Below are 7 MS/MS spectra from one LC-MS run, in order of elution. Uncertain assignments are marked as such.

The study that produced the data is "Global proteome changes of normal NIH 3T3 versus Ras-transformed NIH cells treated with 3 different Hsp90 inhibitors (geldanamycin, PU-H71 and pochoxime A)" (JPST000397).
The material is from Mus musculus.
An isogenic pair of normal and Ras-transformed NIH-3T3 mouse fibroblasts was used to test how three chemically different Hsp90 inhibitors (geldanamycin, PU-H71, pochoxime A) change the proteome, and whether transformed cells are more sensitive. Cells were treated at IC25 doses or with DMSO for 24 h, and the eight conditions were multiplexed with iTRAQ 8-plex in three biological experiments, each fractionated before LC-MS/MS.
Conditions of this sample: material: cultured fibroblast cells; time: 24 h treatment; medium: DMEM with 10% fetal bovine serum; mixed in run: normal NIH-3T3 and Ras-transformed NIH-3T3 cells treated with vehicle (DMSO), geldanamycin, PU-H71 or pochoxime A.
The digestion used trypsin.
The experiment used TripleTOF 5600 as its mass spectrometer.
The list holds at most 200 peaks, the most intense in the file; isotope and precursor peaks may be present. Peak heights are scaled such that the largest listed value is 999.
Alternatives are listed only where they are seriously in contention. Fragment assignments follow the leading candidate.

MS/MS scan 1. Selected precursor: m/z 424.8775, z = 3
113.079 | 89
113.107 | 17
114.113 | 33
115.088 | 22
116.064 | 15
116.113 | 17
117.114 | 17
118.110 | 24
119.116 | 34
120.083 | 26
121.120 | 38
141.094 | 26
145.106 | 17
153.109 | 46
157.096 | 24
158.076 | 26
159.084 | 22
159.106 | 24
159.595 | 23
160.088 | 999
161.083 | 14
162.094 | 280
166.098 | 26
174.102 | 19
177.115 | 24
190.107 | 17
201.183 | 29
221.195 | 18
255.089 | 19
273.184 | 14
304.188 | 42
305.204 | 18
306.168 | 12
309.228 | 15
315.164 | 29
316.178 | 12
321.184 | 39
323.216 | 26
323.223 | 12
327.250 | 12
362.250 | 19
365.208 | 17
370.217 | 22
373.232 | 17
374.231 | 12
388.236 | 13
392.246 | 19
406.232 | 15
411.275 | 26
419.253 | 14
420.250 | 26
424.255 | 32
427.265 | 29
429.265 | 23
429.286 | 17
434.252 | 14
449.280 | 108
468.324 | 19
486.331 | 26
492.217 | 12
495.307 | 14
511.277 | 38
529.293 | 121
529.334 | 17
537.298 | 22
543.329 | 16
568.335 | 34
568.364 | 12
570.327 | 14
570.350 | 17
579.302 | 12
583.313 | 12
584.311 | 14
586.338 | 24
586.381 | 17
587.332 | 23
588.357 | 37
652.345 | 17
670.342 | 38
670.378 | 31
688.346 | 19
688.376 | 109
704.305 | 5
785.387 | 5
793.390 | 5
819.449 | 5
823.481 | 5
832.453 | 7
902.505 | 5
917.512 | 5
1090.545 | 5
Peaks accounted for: none
Sequences that fit: no reliable match
Precursor neutral mass: 1271.611 Da

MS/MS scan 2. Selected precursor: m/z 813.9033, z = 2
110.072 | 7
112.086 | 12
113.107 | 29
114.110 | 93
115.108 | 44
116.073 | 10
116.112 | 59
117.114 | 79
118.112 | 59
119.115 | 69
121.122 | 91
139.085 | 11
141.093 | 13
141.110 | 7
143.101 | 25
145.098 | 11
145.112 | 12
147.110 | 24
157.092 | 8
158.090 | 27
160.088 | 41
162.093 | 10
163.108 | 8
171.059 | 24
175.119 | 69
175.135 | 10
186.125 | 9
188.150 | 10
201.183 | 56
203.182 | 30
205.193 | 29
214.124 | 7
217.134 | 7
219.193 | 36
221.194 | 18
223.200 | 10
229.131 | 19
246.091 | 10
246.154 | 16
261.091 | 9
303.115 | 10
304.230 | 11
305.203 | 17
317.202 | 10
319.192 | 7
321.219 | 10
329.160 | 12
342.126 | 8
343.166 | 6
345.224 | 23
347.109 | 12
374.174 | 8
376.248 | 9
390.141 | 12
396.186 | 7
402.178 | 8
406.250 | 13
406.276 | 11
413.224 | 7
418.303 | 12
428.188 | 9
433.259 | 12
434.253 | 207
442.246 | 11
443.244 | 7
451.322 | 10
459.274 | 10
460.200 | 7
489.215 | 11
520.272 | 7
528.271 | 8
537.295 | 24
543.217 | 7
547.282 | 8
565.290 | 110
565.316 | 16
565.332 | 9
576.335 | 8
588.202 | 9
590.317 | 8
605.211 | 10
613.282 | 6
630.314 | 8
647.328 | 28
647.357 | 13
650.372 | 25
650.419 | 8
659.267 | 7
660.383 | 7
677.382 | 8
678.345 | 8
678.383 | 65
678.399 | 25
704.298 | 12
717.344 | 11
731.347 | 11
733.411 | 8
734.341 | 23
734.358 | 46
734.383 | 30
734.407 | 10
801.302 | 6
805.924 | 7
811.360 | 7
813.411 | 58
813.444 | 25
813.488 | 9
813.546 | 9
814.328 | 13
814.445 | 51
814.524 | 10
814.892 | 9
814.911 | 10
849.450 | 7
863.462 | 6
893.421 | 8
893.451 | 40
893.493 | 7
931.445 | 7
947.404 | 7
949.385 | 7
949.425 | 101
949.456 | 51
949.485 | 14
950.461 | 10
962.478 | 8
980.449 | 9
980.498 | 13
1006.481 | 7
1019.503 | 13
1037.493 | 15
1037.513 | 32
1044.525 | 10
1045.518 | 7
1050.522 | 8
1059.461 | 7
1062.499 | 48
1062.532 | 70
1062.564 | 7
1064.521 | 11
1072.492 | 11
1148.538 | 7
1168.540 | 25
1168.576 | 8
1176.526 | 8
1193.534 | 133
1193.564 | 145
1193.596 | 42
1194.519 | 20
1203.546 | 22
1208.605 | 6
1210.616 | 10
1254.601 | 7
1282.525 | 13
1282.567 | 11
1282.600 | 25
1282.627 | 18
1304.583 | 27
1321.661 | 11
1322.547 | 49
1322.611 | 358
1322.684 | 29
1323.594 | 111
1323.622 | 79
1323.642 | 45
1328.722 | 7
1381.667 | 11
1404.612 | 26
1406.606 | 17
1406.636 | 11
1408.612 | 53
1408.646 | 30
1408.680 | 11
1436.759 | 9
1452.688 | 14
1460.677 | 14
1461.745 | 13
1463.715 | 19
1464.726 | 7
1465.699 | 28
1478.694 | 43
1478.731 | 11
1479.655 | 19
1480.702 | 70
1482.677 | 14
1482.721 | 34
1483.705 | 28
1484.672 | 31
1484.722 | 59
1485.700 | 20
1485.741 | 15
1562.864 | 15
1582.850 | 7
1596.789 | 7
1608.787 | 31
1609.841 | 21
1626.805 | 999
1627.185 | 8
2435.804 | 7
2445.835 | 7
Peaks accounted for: none
Sequences that fit: unidentified
Precursor neutral mass: 1625.792 Da

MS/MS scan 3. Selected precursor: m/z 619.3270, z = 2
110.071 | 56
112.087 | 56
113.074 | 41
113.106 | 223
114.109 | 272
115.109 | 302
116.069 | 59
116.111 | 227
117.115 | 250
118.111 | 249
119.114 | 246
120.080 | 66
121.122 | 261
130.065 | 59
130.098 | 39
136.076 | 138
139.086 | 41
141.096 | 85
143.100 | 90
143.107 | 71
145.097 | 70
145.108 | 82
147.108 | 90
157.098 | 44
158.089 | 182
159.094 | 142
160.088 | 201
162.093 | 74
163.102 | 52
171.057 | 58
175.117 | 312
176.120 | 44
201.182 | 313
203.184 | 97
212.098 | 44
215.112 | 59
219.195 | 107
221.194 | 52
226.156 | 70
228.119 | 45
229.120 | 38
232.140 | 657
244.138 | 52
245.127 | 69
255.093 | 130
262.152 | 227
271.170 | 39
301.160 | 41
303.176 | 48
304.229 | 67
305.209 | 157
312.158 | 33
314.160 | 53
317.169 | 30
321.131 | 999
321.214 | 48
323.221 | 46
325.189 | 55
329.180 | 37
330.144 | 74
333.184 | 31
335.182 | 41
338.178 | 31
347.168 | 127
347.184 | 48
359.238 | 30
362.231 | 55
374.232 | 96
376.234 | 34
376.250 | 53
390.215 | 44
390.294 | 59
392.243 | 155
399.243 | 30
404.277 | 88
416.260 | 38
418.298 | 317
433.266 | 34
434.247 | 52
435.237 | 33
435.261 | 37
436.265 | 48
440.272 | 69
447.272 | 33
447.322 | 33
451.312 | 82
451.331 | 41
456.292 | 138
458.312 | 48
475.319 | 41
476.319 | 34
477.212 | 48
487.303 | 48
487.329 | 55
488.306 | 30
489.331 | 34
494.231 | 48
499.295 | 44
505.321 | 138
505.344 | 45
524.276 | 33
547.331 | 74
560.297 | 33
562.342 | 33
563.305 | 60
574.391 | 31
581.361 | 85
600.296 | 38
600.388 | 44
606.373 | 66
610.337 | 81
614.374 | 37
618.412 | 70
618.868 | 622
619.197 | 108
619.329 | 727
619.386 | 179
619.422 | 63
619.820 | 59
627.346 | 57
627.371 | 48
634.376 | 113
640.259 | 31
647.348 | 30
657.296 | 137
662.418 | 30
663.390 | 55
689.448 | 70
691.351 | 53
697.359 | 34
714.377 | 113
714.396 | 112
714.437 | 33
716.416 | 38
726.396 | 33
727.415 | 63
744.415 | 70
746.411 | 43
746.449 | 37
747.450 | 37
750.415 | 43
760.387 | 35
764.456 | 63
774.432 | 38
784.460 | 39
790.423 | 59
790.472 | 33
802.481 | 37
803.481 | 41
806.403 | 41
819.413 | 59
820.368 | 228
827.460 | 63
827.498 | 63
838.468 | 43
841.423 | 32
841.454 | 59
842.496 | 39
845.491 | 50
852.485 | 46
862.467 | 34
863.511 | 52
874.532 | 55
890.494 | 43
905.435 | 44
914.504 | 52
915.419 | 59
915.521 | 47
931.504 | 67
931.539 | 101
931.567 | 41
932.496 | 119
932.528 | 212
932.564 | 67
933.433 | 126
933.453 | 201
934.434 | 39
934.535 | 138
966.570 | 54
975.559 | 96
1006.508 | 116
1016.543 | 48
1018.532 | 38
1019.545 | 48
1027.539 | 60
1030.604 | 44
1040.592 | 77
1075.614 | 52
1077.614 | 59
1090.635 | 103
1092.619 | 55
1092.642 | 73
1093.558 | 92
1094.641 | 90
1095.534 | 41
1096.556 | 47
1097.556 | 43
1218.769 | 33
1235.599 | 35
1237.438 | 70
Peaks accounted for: none
Sequences that fit: none found
Precursor neutral mass: 1236.639 Da

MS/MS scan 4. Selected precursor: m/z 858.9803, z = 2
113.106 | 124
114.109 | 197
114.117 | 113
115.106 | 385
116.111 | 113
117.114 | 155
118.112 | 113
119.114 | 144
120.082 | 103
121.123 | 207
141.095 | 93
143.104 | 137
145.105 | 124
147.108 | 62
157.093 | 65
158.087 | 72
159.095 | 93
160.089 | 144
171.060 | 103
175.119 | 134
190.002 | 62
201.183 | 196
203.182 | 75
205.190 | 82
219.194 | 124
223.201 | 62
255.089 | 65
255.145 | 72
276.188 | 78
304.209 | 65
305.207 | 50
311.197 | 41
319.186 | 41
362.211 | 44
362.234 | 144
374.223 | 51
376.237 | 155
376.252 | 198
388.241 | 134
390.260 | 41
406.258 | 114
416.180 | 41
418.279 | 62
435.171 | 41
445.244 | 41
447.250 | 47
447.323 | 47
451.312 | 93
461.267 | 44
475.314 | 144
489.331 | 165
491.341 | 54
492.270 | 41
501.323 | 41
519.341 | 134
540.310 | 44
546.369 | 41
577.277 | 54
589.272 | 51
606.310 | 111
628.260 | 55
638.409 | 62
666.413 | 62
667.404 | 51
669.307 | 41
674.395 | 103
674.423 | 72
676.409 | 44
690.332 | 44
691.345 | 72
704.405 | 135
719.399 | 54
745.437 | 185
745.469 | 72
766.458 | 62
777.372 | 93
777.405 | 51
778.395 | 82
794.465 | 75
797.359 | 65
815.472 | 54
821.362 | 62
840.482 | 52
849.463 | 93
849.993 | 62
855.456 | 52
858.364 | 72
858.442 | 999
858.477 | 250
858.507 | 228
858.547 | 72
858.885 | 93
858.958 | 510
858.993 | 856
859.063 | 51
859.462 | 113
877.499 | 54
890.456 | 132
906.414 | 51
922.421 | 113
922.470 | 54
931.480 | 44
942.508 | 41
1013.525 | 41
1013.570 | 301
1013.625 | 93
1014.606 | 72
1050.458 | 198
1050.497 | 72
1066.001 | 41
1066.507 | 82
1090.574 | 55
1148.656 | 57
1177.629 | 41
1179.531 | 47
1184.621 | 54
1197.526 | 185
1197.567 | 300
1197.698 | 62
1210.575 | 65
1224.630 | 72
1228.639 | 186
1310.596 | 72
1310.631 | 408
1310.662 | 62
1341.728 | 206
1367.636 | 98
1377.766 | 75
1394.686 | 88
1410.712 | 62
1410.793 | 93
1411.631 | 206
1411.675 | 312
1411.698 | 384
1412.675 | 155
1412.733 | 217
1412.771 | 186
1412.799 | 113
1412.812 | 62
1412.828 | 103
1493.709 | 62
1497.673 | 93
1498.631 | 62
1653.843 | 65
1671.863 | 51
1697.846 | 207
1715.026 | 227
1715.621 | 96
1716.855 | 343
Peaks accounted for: none
Sequences that fit: unknown
Precursor neutral mass: 1715.946 Da

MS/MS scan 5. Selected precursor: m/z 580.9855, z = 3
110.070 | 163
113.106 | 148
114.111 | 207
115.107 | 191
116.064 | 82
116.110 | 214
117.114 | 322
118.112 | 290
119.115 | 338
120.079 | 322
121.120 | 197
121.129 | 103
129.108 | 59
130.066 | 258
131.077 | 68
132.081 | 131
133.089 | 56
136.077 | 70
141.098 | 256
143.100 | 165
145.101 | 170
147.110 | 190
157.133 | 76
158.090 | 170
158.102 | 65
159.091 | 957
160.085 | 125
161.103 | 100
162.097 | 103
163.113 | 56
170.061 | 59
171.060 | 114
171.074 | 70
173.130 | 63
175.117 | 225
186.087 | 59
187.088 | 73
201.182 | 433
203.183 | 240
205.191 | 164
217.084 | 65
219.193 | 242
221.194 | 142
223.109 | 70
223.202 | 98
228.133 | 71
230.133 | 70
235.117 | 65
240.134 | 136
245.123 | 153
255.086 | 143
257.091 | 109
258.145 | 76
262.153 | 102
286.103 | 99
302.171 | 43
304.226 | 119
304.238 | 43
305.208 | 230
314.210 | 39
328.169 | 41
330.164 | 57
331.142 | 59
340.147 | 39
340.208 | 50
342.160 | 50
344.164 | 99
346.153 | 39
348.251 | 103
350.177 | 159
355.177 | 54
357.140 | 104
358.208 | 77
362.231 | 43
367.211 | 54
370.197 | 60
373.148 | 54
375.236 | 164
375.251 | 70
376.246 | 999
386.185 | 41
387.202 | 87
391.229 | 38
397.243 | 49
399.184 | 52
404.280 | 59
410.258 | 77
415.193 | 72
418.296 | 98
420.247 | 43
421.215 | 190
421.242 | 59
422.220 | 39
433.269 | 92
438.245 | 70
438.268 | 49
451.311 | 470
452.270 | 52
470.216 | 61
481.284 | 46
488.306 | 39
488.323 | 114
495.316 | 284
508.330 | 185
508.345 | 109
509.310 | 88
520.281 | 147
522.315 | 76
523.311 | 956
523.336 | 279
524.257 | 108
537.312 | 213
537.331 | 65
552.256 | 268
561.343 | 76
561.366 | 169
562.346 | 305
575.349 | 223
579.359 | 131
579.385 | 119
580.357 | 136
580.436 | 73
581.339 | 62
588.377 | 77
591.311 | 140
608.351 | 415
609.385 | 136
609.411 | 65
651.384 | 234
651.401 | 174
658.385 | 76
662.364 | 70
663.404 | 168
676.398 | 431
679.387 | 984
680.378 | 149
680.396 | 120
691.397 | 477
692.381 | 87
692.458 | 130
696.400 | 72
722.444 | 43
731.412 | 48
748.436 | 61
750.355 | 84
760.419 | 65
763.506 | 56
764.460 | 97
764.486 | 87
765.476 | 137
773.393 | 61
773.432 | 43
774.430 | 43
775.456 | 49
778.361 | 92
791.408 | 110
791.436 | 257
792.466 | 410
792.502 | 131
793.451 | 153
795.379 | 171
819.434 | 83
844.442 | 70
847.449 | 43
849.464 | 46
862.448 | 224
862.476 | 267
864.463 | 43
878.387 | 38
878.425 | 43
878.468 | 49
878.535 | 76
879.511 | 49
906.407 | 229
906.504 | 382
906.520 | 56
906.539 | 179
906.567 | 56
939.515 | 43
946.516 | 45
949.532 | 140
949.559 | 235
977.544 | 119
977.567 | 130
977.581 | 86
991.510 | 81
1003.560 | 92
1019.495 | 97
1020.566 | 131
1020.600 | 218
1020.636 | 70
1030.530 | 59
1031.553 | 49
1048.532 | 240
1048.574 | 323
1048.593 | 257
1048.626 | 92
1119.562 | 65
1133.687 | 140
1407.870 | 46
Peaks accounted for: none
Sequences that fit: no confident match
Precursor neutral mass: 1739.935 Da

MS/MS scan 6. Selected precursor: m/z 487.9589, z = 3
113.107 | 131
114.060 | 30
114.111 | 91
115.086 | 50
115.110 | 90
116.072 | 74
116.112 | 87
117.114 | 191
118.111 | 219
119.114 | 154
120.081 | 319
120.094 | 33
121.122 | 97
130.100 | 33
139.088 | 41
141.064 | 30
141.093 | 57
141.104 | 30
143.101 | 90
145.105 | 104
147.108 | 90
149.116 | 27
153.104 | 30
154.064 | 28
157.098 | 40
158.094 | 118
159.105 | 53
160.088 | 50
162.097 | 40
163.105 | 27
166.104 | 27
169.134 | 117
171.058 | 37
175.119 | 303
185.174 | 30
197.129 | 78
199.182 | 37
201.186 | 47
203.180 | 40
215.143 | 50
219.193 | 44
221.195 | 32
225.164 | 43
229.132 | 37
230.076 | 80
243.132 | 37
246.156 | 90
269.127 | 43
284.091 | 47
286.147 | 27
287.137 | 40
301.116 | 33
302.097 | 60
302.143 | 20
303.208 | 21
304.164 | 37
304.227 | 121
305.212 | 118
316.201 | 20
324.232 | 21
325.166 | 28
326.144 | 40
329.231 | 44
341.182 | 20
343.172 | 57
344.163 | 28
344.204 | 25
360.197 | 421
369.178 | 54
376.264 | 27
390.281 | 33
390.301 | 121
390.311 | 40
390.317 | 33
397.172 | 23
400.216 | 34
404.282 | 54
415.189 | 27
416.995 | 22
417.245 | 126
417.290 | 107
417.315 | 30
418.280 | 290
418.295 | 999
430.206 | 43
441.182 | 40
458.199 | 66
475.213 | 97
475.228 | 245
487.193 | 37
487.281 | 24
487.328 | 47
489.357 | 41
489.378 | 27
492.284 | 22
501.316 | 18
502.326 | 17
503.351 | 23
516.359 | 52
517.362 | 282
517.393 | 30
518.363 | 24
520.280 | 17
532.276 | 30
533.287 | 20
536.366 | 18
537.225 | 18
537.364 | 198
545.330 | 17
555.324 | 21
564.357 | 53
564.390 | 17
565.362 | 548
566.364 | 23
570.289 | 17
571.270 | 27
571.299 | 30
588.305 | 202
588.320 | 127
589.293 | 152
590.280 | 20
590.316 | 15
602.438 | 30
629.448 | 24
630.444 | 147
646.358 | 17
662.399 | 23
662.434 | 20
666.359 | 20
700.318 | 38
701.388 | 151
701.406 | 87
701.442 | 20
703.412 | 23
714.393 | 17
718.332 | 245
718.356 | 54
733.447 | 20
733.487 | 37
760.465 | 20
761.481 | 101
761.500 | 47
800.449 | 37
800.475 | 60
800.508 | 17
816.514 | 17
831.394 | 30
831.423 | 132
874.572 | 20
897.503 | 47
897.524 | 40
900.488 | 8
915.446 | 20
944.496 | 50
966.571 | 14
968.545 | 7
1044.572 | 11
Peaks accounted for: none
Sequences that fit: no peptide assigned
Precursor neutral mass: 1460.855 Da

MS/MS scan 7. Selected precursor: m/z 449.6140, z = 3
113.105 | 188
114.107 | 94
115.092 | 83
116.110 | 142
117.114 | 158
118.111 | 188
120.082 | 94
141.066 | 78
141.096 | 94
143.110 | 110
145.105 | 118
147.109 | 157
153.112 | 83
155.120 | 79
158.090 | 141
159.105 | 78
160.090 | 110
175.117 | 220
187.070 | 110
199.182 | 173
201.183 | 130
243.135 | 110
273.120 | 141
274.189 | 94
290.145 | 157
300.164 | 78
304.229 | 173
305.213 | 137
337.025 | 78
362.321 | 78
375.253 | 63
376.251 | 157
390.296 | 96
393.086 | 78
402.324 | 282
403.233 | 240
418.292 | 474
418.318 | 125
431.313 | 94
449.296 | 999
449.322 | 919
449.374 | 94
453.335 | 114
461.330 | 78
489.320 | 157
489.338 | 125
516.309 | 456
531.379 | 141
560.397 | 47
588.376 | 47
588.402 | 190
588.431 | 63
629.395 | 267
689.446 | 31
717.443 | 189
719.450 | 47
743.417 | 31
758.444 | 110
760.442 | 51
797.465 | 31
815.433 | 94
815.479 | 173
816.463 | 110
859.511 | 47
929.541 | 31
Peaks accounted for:
- y1 +R, 175.117
- y2 +D, 290.145
- y3 +L, 403.233
- y4 +L, 516.309
- y5 +L, 629.395
- y6 +E, 758.444
- b1 +(+304.21)-L, 418.292
- b2 +L, 531.379
- b3 +G, 588.402
- b4 +E, 717.443
- y1-NH3, 158.090
- y2-NH3, 273.120
- y7-H2O, 797.465
- a1, 390.296
- a3, 560.397
- a4, 689.446
- int(GE), 187.070
- int(EL), 243.135
- tag ion, 305.213
- reporter ion, 113.105
- reporter ion, 114.107
- reporter ion, 116.110
- reporter ion, 117.114
- reporter ion, 118.111
Sequences that fit:
1. (+304.21)-LLGELLLDR as its M+1 isotope | 0.90
Modifications: an iTRAQ 8-plex tag on the N-terminus
Formula: C54[13C]7H108N15[15N]O17
Precursor neutral mass: 1345.820 Da (M+1 peak)
Residues whose order the peaks leave open: none